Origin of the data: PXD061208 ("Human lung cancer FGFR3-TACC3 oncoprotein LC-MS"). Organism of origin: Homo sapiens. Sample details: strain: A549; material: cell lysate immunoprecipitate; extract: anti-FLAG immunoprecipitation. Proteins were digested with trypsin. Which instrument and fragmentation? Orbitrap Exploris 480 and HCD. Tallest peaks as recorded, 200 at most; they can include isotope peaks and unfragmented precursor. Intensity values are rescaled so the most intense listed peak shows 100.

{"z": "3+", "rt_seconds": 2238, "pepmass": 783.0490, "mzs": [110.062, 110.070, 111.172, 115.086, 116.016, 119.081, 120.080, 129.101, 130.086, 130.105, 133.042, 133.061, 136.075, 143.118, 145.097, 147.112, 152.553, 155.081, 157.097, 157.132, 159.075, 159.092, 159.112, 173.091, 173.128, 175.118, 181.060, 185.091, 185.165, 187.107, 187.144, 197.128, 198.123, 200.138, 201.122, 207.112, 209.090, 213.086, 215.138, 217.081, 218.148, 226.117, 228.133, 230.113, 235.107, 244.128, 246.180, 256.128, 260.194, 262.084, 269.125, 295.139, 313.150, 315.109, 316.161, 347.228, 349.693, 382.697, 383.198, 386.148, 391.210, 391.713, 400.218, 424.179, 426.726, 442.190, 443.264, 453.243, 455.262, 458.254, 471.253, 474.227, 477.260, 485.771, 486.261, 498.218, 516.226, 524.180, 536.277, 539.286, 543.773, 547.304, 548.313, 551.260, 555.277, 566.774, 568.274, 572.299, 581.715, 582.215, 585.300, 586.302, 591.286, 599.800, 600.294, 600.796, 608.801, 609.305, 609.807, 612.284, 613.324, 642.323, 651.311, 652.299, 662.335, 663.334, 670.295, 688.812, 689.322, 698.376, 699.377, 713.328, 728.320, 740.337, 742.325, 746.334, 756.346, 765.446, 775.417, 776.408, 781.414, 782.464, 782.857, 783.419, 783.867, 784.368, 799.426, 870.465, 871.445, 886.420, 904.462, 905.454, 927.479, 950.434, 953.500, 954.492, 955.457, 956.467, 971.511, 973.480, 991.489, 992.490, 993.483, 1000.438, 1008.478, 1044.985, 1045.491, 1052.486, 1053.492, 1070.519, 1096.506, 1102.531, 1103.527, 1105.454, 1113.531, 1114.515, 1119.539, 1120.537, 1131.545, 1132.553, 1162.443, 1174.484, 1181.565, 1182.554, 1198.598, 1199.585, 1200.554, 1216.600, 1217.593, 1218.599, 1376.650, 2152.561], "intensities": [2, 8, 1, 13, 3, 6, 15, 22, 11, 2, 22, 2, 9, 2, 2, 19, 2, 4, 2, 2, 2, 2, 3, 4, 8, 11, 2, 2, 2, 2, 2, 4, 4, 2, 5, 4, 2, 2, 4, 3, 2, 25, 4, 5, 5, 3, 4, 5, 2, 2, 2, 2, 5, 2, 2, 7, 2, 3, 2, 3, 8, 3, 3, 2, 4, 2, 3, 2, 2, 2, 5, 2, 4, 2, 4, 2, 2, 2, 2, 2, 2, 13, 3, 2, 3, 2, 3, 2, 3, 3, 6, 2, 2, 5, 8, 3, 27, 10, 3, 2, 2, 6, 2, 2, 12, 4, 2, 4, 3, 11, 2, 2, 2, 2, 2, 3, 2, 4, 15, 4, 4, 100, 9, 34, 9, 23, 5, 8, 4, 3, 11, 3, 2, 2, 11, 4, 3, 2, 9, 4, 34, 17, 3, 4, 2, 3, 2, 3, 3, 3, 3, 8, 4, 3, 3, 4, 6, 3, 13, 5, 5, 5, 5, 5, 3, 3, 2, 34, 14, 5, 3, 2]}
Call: DKGGINLTATC(cam)PQSELDAETVK, almost certain, 99%
PTMs: carbamidomethylation on C11; Molecular formula: C97H163N27O38S; Calculated mass: 2346.1373 Da; Precursor mass error: -5.2 ppm; Matched intensity: 55%; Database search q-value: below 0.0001; Source protein: Developmentally-regulated GTP-binding protein 1 (DRG1, Q9Y295); Location: 185-206; Precursor neutral mass: 2346.125 Da; Stretches of unproven order: D1-K2, G3-I5, A18-E19
Annotation: 147.112 = y1 +K, 246.180 = y2 +V, 347.228 = y3 +T, 547.304 = y5 +AE, 662.335 = y6 +D, 775.417 = y7 +L, 904.462 = y8 +E, 991.489 = y9 +S, 1119.539 = y10 +Q, 1216.600 = y11 +P, 608.801 = y11²⁺, 1376.650 = y12 +C(cam), 688.812 = y12²⁺, 244.128 = b2 +DK, 471.253 = b5 +GGI, 585.300 = b6 +N, 698.376 = b7 +L, 349.693 = b7²⁺, 799.426 = b8 +T, 400.218 = b8²⁺, 870.465 = b9 +A, 971.511 = b10 +T, 486.261 = b10²⁺, 1131.545 = b11 +C(cam), 129.101 = y1-H2O, 130.086 = y1-NH3, 458.254 = y4-H2O, 973.480 = y9-H2O, 1102.531 = y10-NH3, 1198.598 = y11-H2O, 1199.585 = y11-NH3, 599.800 = y11-H2O²⁺, 600.294 = y11-NH3²⁺, 226.117 = b2-H2O, 453.243 = b5-H2O, 568.274 = b6-NH3, 781.414 = b8-H2O, 391.210 = b8-H2O²⁺, 426.726 = b9-H2O²⁺, 953.500 = b10-H2O, 954.492 = b10-NH3, 477.260 = b10-H2O²⁺, 1113.531 = b11-H2O, 1114.515 = b11-NH3, 145.097 = TA-CO internal, 155.081 = TA-H2O internal, 173.091 = TA internal, 173.128 = TV-CO internal, 187.144 = LT-CO internal, 197.128 = LT-H2O internal, 200.138 = IN-CO internal, 201.122 = TV internal, 215.138 = LT internal, 217.081 = SE internal, 228.133 = IN internal, 262.084 = TC(cam) internal, 295.139 = PQS-H2O internal, 313.150 = PQS internal, 386.148 = C(cam)PQ internal, 442.190 = PQSE internal, 555.277 = PQSEL internal, 133.042 = Imm-C(cam), 130.105 = y1-H2O M+1, 391.713 = b8-H2O²⁺ M+1, 586.302 = b6 M+1, 600.796 = y11-NH3²⁺ M+1, 609.305 = y11²⁺ M+1, 609.807 = y11²⁺ M+2, 663.334 = y6 M+1, 699.377 = b7 M+1, 992.490 = y9 M+1, 1103.527 = y10-NH3 M+1, 1120.537 = y10 M+1, 1132.553 = b11 M+1, 1217.593 = y11 M+1, 1218.599 = y11 M+2